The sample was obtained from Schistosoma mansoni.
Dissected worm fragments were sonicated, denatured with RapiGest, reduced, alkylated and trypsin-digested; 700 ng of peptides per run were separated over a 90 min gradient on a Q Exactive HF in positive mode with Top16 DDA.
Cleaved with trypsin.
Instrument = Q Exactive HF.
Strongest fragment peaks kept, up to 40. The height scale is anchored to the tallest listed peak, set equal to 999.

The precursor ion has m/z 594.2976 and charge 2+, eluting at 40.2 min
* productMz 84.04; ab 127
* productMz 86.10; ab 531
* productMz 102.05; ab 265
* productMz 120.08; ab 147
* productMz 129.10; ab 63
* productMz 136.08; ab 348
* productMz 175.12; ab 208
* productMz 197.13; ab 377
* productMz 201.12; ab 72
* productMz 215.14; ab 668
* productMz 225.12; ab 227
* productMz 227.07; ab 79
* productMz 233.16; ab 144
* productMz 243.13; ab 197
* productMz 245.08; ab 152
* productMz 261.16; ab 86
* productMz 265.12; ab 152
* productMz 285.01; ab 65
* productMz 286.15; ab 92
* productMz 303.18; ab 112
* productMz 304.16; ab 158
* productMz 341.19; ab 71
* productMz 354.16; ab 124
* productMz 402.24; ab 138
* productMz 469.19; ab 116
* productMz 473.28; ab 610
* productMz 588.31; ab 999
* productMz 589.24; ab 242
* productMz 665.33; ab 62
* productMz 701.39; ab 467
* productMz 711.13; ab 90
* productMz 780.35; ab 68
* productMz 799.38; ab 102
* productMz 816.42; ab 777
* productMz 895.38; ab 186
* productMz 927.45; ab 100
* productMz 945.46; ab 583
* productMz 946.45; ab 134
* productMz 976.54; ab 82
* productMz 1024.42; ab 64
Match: ELEDIDAVQR, probability 99%
Precursor error: -2.0 ppm; Backbone bonds with an ion: 8 of 9; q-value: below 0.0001; Protein match: Spectrin alpha chain (A0A5K4F8H0); Protein positions: 1175-1184; Species: Schistosoma mansoni; Order not shown by the fragments: E1-L2
Fragment assignments: [(175.12, "y1"), (303.18, "y2"), (402.24, "y3"), (473.28, "y4"), (588.31, "y5"), (701.39, "y6"), (816.42, "y7"), (945.46, "y8"), (243.13, "b2"), (286.15, "y2-NH3"), (927.45, "y8-H2O"), (225.12, "b2-H2O"), (354.16, "b3-H2O"), (469.19, "b4-H2O"), (102.05, "a1"), (215.14, "a2"), (227.07, "int(ED-H2O)"), (245.08, "int(ED)"), (84.04, "E-H2O immonium"), (86.10, "L/I immonium")]
Apparently also in the isolation window: YEDDFVDER, charge 2, m/z 594.25; its peaks: y2 304.16, y5 665.33, y6 780.35, y7 895.38, y8 1024.42